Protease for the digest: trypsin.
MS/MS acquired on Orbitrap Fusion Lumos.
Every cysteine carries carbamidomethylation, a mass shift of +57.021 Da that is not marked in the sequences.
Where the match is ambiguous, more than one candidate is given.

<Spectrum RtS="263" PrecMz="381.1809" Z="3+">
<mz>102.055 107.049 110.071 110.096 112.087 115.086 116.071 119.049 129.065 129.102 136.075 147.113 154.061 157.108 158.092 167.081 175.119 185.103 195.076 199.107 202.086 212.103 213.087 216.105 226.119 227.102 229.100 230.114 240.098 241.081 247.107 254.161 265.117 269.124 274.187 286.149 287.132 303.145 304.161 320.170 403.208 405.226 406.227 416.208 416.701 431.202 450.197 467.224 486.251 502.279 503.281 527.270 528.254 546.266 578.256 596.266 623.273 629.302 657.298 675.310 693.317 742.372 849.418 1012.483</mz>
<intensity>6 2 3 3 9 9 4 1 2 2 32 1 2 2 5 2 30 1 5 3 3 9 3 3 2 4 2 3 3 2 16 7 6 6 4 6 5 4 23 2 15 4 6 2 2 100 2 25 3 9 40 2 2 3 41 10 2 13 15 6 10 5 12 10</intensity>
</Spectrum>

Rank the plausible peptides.
EYRPEYER
ID confidence: firm

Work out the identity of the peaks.
a1: 102.06
Imm-R-NH3: 112.09
Imm-Y: 136.08
y1-H2O: 157.11
y1-NH3: 158.09
y1: 175.12
PE-CO internal: 199.11
b3-H2O 2+: 216.11
PE internal: 227.10
RP internal: 254.16
a2: 265.12
y2-H2O: 286.15
y2-NH3: 287.13
y2: 304.16
YR internal: 320.17
y6-H2O 2+: 416.21
y6-NH3 2+: 416.70
b3-H2O: 431.20
y3-NH3: 450.20
y3: 467.22
b4-H2O: 528.25
b4: 546.27
y4-H2O: 578.26
y4: 596.27
b5-H2O: 657.30
b5: 675.31
y5: 693.32
y6: 849.42
y7: 1012.48

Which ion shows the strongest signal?
m/z 431.202 is identified as b3-H2O, representing the first 3 residues (EYR), charge 1+ after loss of water.